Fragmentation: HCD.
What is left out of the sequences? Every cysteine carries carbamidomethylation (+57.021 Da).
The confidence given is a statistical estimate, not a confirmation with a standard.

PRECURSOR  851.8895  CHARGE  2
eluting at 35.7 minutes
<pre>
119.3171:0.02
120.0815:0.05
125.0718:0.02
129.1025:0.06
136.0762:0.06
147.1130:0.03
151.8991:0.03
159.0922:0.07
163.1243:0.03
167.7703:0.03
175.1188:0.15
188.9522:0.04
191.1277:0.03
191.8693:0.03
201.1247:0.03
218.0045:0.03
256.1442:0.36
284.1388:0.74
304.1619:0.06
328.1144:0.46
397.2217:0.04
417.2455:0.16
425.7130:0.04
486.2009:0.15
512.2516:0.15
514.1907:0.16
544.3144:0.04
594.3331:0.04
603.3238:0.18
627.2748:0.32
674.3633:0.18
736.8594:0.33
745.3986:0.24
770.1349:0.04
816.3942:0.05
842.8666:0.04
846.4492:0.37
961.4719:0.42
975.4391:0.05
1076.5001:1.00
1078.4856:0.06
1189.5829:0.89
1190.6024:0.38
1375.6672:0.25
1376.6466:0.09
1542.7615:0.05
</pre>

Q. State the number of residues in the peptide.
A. 14 residues long.

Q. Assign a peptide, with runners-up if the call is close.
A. DDPWLDDTAAWIER (0.99)

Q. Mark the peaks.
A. y1 (175.1188); y2 (304.1619); y3 (417.2455); y4 (603.3238); y5 (674.3633); y6 (745.3986); y7 (846.4492); y8 (961.4719); y9 (1076.5001); y10 (1189.5829); y11 (1375.6672); y12^2 (736.8594); b3 (328.1144); b4 (514.1907); b5 (627.2748); a4 (486.2009); internal PW-CO (256.1442); internal PW (284.1388); internal PWL (397.2217); internal DPWL (512.2516); Imm-W (159.0922)

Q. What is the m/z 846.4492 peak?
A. The m/z 846.4492 peak is y7, meaning the last 7 residues (TAAWIER), charge 1+.

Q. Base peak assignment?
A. That peak, m/z 1076.5001, is y9: the last 9 residues (DDTAAWIER), charge 1+.